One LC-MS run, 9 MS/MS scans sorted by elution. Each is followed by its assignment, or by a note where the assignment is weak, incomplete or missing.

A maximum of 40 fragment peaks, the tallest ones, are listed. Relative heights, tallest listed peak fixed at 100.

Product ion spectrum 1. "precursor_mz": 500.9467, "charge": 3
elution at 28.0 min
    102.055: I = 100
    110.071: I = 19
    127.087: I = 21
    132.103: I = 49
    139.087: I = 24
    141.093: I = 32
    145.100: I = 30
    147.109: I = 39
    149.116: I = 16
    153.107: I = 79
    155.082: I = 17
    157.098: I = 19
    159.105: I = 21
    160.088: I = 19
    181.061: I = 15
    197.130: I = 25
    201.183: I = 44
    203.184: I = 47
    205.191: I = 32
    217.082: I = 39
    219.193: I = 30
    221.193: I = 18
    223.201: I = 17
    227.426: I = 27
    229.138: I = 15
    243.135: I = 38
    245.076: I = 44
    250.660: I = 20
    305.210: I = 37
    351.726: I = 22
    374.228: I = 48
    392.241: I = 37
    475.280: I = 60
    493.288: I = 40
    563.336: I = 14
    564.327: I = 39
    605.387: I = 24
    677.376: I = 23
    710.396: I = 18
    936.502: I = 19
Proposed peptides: {"[iTRAQ8plex]-STAEK[iTRAQ8plex]DEL": "likely, 80%", "something unlisted": "long shot, 20%"}
Peak identities: [(132.103, "y1"), (392.241, "b1"), (493.288, "b2"), (564.327, "b3"), (563.336, "b5^2"), (243.135, "y2-H2O"), (475.280, "b2-H2O"), (677.376, "EK[iTRAQ8plex]D internal"), (102.055, "imm(E)"), (305.210, "cleaved tag")]

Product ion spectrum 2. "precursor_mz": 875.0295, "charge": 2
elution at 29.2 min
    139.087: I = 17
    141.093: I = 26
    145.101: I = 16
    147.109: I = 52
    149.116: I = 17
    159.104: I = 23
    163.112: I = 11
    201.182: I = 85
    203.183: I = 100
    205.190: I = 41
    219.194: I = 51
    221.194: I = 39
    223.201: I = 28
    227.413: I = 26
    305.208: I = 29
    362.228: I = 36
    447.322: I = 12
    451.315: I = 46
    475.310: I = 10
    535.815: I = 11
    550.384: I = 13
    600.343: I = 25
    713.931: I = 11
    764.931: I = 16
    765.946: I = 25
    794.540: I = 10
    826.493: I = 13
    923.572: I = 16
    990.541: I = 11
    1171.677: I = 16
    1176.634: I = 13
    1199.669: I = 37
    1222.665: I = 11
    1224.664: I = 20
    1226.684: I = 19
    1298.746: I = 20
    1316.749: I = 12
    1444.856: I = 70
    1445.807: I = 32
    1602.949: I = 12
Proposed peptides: {"[iTRAQ8plex]-GK[iTRAQ8plex]EFEVK[iTRAQ8plex]": "very likely, 85%", "something unlisted": "long shot, 15%"}
Error: -8.9 ppm
Peak identities: [(451.315, "y1"), (550.384, "y2"), (826.493, "y4"), (362.228, "b1"), (923.572, "b3"), (535.815, "b4^2"), (1199.669, "b5"), (600.343, "b5^2"), (1298.746, "b6"), (305.208, "cleaved tag")]

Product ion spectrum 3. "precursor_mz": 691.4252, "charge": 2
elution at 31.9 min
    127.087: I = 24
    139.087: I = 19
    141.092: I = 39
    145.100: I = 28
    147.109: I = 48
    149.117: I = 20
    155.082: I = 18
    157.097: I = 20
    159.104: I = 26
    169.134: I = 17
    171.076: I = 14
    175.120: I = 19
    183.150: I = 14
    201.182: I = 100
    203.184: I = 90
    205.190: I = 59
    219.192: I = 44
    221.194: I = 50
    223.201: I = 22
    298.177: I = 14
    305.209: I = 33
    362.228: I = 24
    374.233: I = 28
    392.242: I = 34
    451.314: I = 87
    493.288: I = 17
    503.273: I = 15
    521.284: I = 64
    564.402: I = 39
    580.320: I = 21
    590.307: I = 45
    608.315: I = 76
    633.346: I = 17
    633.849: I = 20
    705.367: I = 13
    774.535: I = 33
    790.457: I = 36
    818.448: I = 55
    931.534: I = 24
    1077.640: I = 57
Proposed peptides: {"[iTRAQ8plex]-SESPLIK[iTRAQ8plex]": "very likely, 90%"}
Error: -5.7 ppm
Peak identities: [(451.314, "y1"), (564.402, "y2"), (774.535, "y4"), (392.242, "b1"), (521.284, "b2"), (608.315, "b3"), (705.367, "b4"), (818.448, "b5"), (931.534, "b6"), (503.273, "b2-H2O"), (590.307, "b3-H2O"), (493.288, "a2"), (580.320, "a3"), (790.457, "a5"), (298.177, "SPL internal"), (305.209, "cleaved tag")]

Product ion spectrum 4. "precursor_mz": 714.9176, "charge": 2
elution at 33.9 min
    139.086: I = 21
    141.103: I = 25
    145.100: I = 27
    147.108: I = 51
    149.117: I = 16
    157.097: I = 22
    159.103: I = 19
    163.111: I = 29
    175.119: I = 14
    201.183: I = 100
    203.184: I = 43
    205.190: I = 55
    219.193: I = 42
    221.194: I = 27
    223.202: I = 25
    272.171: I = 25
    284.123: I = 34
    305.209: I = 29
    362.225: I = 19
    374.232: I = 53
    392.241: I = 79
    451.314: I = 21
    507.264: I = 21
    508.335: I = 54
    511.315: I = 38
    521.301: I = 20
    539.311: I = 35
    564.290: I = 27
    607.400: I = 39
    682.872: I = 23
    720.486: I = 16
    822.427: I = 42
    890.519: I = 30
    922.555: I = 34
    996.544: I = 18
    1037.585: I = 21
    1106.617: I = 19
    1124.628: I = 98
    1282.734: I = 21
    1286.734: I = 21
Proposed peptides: {"[iTRAQ8plex]-SFPADVGK[iTRAQ8plex]": "likely, 80%", "something unlisted": "long shot, 20%"}
Peak identities: [(451.314, "y1"), (508.335, "y2"), (607.400, "y3"), (890.519, "y6"), (1037.585, "y7"), (392.241, "b1"), (539.311, "b2"), (822.427, "b5"), (521.301, "b2-H2O"), (511.315, "a2"), (284.123, "PAD internal"), (305.209, "cleaved tag")]

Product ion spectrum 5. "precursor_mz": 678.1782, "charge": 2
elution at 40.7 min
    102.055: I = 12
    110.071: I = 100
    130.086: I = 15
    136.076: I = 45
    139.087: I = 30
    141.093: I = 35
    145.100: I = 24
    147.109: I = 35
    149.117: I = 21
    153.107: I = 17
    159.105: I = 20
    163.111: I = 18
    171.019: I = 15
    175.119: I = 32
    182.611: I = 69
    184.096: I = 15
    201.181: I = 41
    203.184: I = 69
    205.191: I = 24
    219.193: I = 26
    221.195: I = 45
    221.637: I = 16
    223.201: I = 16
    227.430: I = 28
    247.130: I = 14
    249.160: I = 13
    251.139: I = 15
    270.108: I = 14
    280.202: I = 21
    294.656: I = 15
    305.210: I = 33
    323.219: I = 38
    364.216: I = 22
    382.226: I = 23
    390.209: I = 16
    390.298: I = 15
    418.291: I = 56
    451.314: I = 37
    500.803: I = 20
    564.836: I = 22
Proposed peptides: unassigned

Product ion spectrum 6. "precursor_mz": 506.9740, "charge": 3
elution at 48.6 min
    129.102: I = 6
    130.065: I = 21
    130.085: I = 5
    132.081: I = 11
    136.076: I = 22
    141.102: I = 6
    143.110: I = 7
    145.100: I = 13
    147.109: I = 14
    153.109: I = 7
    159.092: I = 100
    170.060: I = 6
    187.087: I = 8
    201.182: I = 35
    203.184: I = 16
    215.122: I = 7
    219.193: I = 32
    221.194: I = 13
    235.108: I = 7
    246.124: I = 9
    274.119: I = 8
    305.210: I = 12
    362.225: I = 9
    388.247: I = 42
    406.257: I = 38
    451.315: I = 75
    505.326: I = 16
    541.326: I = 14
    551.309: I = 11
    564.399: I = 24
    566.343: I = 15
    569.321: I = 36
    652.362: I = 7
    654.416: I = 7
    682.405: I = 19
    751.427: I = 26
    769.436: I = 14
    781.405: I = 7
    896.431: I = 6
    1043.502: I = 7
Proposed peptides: no reliable match

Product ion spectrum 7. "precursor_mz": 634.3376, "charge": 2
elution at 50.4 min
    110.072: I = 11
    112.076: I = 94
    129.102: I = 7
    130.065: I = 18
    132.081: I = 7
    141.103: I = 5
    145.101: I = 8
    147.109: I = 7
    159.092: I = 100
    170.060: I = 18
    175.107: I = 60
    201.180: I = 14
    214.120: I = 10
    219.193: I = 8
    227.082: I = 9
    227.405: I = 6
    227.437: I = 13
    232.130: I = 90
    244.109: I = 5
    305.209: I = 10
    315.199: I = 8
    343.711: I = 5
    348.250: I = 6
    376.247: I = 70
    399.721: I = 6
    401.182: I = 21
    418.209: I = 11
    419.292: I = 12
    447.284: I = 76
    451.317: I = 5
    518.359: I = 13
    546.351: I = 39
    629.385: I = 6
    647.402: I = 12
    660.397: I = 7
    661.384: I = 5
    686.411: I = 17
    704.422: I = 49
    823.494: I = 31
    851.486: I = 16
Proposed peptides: unidentified

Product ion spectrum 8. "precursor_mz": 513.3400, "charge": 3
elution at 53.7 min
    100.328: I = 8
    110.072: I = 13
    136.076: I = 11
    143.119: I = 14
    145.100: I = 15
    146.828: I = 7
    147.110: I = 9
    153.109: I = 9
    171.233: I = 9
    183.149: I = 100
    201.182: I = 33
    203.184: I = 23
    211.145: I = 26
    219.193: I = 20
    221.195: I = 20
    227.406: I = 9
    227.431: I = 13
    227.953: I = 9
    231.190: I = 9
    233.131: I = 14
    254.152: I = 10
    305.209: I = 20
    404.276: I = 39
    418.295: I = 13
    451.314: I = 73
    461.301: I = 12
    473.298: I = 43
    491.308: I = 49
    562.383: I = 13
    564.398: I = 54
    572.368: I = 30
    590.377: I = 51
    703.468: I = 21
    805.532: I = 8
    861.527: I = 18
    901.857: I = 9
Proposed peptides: {"[iTRAQ8plex]-VSVLTGIIK[iTRAQ8plex]": "near certain, 98%"}
Error: -5.4 ppm
Peak identities: [(451.314, "y1"), (564.398, "y2"), (404.276, "b1"), (491.308, "b2"), (590.377, "b3"), (861.527, "b6"), (473.298, "b2-H2O"), (572.368, "b3-H2O"), (562.383, "a3"), (305.209, "cleaved tag")]

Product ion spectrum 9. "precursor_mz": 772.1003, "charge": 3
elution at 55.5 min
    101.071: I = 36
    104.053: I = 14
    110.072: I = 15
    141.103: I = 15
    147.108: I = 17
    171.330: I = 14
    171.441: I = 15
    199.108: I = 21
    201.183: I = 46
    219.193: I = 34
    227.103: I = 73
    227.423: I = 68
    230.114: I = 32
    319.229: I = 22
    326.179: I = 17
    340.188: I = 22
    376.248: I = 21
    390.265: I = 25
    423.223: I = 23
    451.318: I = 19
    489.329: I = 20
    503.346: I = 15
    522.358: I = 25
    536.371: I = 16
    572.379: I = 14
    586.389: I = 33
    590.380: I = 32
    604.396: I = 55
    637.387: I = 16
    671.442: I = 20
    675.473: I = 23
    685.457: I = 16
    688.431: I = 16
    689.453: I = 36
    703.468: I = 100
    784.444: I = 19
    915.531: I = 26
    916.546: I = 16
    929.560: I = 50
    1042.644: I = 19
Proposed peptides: not identified

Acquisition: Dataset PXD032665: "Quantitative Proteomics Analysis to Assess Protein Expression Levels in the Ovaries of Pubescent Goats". Sample: Capra hircus. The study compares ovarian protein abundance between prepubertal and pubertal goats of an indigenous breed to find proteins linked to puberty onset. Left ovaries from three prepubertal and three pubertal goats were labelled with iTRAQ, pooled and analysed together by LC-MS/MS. Conditions of this sample: strain: Anhui white goat; material: ovary; itraq mix: prepubertal and pubertal ovaries. Enzymatic digestion was performed using trypsin. The instrument used was Q Exactive HF.